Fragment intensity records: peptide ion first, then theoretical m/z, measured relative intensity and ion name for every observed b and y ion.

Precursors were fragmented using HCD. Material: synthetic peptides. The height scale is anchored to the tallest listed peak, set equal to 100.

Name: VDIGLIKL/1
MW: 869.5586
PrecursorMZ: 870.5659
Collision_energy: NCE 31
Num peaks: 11
215.103 4 b2
260.197 49 y2
328.187 9 b3
373.281 23 y3
385.208 62 b4
486.365 4 y4
498.292 100 b5
543.386 14 y5
611.376 29 b6
656.471 37 y6
739.471 5 b7

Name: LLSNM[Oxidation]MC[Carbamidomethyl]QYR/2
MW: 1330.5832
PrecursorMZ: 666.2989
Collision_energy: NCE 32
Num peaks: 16
175.119 23 y1
227.175 41 b2
314.207 6 b3
338.182 17 y2
428.250 5 b4
452.677 14 y6(2+)
466.241 10 y3
509.699 6 y7(2+)
553.215 14 y8(2+)
609.757 5 y9(2+)
626.271 39 y4
757.312 3 y5
904.347 26 y6
1018.390 30 y7
1105.422 100 y8
1218.506 6 y9

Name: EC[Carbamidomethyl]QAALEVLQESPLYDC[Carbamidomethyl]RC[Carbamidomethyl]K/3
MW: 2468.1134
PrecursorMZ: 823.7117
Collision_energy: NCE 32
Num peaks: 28
147.113 12 y1
290.081 47 b2
307.143 4 y2
312.141 7 y4(2+)
418.139 21 b3
489.176 14 b4
556.255 18 y8(2+)
560.213 17 b5
599.771 22 y9(2+)
623.275 71 y4
664.292 18 y10(2+)
673.297 7 b6
728.321 32 y11(2+)
738.302 32 y5
784.863 75 y12(2+)
834.398 56 y13(2+)
898.919 100 y14(2+)
901.365 39 y6
955.461 99 y15(2+)
990.979 90 y16(2+)
1026.498 90 y17(2+)
1081.996 31 b18(2+)
1090.527 40 y18(2+)
1111.502 96 y8
1198.534 68 y9
1327.577 35 y10
1455.635 24 y11
1568.762 7 b14

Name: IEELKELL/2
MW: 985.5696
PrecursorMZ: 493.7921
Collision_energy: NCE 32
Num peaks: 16
132.102 69 y1
243.134 100 b2
245.186 15 y2
371.703 3 b6(2+)
372.177 32 b3
374.229 3 y3
428.245 3 b7(2+)
437.250 2 y7(2+)
485.261 6 b4
502.324 50 y4
613.356 48 b5
615.408 30 y5
742.398 68 b6
744.450 45 y6
855.482 30 b7
873.493 42 y7

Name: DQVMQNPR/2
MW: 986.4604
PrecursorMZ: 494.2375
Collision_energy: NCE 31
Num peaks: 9
175.119 12 y1
244.093 95 b2
272.172 15 y2
323.160 4 y5(2+)
343.161 26 b3
386.215 17 y3
514.273 35 y4
645.314 100 y5
744.382 89 y6

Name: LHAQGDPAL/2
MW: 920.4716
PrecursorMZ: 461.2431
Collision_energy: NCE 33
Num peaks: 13
132.102 43 y1
203.139 6 y2
251.150 32 b2
300.192 12 y3
311.651 15 b6(2+)
322.187 16 b3
360.177 5 b7(2+)
404.701 2 y8(2+)
450.246 8 b4
507.267 11 b5
622.294 100 b6
719.347 6 b7
790.384 16 b8

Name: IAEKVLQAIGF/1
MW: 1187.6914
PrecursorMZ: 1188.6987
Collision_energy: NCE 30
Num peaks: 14
185.128 12 b2
314.171 20 b3
336.192 3 y3
442.266 42 b4
535.287 5 y5
541.334 100 b5
648.372 5 y6
654.419 65 b6
782.477 53 b7
853.514 73 b8
875.535 7 y8
966.598 55 b9
1004.578 5 y9
1023.620 11 b10

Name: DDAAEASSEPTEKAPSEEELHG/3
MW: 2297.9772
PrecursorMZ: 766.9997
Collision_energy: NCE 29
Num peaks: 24
213.098 46 y2
231.061 62 b2
302.098 100 b3
326.182 14 y3
373.135 35 b4
449.201 10 y8(2+)
455.225 6 y4
502.178 14 b5
573.215 7 b6
584.267 6 y5
663.812 4 y12(2+)
712.339 56 y13(2+)
776.860 7 y14(2+)
800.342 5 y7
820.376 20 y15(2+)
863.892 51 y16(2+)
897.395 46 y8
899.411 70 y17(2+)
963.932 49 y18(2+)
968.432 19 y9
999.450 28 y19(2+)
1034.969 6 y20(2+)
1096.527 10 y10
1423.670 8 y13

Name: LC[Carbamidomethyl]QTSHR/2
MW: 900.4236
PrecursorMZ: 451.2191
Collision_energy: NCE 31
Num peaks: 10
175.119 26 y1
274.122 29 b2
312.178 10 y2
314.662 3 y5(2+)
394.677 46 y6(2+)
399.210 16 y3
402.181 4 b3
500.258 47 y4
628.316 100 y5
788.347 46 y6

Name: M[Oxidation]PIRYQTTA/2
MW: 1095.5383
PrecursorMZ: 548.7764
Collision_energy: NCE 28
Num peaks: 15
191.103 100 y2
245.095 22 b2
292.150 17 y3
358.180 24 b3
403.205 48 b6(2+)
453.729 60 b7(2+)
475.259 18 y8(2+)
504.253 35 b8(2+)
514.281 23 b4
677.344 24 b5
739.373 42 y6
805.403 80 b6
852.457 29 y7
906.450 84 b7
949.510 56 y8

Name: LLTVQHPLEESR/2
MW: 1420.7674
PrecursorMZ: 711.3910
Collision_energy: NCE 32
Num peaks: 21
175.119 6 y1
227.175 24 b2
262.151 22 y2
328.223 24 b3
365.690 2 y6(2+)
391.194 9 y3
427.292 3 b4
434.220 11 y7(2+)
498.249 4 y8(2+)
520.236 4 y4
547.783 7 y9(2+)
555.350 3 b5
598.307 26 y10(2+)
633.320 5 y5
654.849 9 y11(2+)
692.409 10 b6
730.373 100 y6
867.432 49 y7
995.490 30 y8
1094.559 11 y9
1195.607 17 y10

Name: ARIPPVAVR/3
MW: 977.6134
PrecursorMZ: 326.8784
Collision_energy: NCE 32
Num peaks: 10
175.119 34 y1
219.645 4 b4(2+)
228.146 33 b2
274.187 7 y2
341.230 100 b3
345.224 40 y3
438.282 5 b4
444.293 17 y4
541.346 12 y5
634.404 1 b6

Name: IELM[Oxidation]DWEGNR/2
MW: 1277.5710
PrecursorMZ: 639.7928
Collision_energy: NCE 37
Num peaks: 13
175.119 19 y1
243.134 85 b2
289.162 4 y2
346.183 59 y3
356.218 10 b3
462.187 3 y7(2+)
475.226 43 y4
518.729 2 y8(2+)
661.305 100 y5
776.332 80 y6
923.368 20 y7
1036.452 11 y8
1165.494 5 y9

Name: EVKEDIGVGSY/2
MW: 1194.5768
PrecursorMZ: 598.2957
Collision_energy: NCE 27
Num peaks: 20
182.081 100 y1
229.118 5 b2
269.113 45 y2
301.145 7 b5(2+)
326.135 26 y3
357.213 3 b3
386.198 2 b7(2+)
425.203 3 y4
435.732 2 b8(2+)
482.225 10 y5
486.256 11 b4
507.759 2 b10(2+)
595.309 3 y6
601.283 7 b5
714.367 10 b6
771.388 19 b7
870.457 24 b8
927.478 14 b9
967.473 17 y9
1014.510 10 b10